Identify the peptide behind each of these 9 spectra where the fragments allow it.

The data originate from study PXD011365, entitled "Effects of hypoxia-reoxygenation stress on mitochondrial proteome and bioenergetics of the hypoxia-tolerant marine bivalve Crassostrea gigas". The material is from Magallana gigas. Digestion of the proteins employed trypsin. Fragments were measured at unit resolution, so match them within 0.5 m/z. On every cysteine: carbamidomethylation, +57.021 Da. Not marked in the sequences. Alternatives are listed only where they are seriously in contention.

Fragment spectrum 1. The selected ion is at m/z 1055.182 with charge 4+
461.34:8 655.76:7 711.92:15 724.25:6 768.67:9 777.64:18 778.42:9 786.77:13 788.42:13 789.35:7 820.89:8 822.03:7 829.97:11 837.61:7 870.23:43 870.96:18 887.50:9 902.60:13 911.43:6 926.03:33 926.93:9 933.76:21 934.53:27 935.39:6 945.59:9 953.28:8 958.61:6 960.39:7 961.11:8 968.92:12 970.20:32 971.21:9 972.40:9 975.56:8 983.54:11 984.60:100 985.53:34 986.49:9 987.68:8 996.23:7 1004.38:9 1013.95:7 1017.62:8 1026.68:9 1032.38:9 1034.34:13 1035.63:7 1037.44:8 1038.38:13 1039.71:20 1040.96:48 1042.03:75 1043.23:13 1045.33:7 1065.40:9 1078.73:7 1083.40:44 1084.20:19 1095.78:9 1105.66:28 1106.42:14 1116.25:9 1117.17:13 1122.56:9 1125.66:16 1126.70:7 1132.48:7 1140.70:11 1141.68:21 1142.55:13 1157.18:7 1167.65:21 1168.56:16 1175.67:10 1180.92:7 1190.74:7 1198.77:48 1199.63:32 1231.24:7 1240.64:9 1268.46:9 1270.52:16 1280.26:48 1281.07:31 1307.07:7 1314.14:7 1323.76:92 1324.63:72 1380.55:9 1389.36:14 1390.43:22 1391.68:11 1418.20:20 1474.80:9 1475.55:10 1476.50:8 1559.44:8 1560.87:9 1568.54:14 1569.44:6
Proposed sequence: unknown

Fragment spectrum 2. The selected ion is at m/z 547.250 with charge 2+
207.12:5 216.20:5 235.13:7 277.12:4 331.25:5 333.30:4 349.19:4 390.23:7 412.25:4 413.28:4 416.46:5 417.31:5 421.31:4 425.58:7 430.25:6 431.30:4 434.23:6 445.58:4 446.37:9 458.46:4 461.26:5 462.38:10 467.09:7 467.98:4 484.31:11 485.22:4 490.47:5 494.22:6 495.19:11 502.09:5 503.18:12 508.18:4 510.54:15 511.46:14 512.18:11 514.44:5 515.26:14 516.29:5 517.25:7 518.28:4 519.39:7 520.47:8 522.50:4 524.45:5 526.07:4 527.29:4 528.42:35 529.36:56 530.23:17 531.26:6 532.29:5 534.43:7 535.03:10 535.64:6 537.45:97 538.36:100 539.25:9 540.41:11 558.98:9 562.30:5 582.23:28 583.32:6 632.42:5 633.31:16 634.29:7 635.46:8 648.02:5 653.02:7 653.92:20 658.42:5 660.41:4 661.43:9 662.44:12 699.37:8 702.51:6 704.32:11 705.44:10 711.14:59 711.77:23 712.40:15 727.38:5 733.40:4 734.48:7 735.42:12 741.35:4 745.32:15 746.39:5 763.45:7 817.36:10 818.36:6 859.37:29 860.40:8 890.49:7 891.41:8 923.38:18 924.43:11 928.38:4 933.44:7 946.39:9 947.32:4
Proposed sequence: FSNYSGYAGK (prob. 90%)
Assignments:
538.36  prec-H2O++
859.37  y8
582.23  y6
745.32  y7
495.19  y5 or b4-NH3
512.18  b4
946.39  y9
860.40  y8 isotope
235.13  b2
494.22  b4-H2O
583.32  y6 isotope
207.12  a2
727.38  y7-H2O
746.39  y7 isotope
928.38  y9-H2O
349.19  b3

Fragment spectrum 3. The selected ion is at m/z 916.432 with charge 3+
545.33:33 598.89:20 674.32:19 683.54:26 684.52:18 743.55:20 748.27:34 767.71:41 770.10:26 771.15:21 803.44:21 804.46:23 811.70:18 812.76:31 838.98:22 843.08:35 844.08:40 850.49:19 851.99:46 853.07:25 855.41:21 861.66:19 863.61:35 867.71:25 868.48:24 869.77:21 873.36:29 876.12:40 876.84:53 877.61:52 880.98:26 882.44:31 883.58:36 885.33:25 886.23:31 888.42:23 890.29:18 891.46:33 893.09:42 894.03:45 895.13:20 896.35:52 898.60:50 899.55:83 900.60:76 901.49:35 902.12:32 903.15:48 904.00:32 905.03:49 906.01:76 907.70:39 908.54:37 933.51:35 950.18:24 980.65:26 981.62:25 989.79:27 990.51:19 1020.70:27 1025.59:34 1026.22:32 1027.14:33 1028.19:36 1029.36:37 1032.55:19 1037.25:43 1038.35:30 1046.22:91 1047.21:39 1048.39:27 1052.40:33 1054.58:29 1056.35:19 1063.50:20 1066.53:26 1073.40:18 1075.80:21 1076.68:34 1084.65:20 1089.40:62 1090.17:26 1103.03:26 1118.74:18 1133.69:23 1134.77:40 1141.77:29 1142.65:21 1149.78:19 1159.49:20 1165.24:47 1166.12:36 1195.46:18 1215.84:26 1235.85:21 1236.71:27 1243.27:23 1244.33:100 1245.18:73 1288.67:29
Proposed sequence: unknown

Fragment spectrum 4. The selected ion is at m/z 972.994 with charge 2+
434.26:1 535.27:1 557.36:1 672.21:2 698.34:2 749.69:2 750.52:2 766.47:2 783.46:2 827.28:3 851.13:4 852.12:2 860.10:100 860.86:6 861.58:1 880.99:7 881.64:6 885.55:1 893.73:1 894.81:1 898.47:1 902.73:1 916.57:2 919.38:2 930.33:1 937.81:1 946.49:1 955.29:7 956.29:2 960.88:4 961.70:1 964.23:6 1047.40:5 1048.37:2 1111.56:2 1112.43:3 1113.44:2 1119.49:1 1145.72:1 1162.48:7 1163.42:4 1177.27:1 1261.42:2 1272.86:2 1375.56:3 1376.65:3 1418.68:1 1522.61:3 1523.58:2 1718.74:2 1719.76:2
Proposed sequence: not identified

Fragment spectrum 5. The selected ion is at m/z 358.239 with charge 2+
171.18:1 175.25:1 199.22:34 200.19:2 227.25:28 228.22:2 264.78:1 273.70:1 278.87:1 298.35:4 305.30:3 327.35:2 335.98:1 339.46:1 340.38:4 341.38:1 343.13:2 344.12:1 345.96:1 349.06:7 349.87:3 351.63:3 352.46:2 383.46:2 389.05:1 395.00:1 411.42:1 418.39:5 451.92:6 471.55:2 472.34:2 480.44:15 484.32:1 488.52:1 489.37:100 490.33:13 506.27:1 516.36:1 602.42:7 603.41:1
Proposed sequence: LLAIGTK (prob. 65%)
Assignments:
489.37  y5
199.22  a2
227.25  b2
490.33  y5 isotope
602.42  y6
418.39  y4
298.35  b3
305.30  y3
603.41  y6 isotope

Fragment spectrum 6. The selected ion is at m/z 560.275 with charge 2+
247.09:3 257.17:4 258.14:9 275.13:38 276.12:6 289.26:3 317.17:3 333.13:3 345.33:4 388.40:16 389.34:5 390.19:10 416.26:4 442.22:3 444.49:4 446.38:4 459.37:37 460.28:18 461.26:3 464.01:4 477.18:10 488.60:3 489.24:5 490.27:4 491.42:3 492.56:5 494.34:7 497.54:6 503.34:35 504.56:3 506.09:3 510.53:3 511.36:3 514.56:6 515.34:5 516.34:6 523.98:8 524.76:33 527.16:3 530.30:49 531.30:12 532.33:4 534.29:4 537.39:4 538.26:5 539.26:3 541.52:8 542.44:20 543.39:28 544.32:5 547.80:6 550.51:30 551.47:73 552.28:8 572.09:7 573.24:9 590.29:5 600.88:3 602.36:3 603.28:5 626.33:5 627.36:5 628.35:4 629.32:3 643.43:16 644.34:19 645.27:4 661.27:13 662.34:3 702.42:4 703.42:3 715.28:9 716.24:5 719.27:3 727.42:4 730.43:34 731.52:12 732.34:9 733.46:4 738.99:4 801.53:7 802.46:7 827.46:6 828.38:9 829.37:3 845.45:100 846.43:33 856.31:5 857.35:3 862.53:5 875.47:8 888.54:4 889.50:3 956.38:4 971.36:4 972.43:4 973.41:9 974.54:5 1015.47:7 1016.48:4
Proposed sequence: no peptide assigned

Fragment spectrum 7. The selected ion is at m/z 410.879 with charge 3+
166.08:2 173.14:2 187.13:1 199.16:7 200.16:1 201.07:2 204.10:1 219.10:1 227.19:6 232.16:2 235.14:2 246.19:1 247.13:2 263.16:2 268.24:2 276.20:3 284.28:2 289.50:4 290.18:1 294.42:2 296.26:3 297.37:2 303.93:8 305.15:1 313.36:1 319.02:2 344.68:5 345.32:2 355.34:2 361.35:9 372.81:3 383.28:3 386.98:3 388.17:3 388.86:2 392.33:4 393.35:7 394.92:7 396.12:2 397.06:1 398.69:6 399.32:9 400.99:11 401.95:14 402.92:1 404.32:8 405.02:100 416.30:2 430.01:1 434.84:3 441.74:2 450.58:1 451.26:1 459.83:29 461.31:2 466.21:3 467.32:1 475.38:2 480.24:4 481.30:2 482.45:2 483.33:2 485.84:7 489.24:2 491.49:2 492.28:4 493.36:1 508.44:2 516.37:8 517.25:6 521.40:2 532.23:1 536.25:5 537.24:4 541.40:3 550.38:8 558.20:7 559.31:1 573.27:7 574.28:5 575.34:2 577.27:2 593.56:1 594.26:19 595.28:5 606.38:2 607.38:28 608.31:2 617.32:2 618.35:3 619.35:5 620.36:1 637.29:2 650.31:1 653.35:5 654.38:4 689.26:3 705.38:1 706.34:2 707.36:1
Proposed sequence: QALSSHDFLGR (prob. 90%)
Assignments:
405.02  prec-H2O+++
459.83  y8++
607.38  y5
361.35  b7-H2O++
492.28  y4
345.32  y3
232.16  y2
608.31  y5 isotope
493.36  y4 isotope

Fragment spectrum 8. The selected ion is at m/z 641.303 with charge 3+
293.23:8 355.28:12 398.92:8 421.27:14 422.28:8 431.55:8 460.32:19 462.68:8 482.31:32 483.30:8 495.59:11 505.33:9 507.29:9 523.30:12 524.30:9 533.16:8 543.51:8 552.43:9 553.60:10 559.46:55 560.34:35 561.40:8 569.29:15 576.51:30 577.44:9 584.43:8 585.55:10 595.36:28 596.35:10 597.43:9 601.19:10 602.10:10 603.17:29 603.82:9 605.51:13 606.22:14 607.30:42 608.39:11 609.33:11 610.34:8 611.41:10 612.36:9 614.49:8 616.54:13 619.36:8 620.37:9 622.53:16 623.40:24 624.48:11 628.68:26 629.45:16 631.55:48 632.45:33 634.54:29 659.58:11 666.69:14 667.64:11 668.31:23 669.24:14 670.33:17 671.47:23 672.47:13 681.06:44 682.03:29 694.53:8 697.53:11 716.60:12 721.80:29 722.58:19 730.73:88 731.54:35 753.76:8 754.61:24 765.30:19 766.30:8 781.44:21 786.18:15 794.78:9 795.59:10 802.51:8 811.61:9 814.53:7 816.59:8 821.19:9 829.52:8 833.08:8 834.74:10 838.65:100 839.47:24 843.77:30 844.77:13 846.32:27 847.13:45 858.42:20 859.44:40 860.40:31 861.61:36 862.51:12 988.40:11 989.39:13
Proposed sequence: unassigned

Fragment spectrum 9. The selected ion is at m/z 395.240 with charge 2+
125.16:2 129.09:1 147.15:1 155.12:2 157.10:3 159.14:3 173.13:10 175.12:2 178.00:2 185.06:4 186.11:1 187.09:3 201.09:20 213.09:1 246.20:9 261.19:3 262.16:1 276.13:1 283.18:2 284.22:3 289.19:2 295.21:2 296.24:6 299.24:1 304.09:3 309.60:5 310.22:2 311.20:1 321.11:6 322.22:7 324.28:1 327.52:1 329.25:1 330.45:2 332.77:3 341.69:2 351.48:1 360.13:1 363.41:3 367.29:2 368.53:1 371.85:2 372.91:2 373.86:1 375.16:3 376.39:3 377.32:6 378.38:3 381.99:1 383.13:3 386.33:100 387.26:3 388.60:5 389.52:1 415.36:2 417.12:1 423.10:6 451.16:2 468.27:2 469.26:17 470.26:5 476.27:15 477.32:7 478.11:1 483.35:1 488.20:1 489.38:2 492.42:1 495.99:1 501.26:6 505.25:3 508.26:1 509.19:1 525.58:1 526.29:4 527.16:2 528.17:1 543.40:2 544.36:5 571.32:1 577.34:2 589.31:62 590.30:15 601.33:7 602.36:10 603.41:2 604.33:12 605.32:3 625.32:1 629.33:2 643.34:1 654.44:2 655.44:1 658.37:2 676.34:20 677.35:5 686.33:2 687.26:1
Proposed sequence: LSLTEVK (prob. 95%)
Assignments:
386.33  prec-H2O++
589.31  y5
201.09  b2
676.34  y6
476.27  y4
590.30  y5 isotope
173.13  a2
246.20  y2
296.24  b3-H2O
677.35  y6 isotope
544.36  b5
526.29  b5-H2O
375.16  y3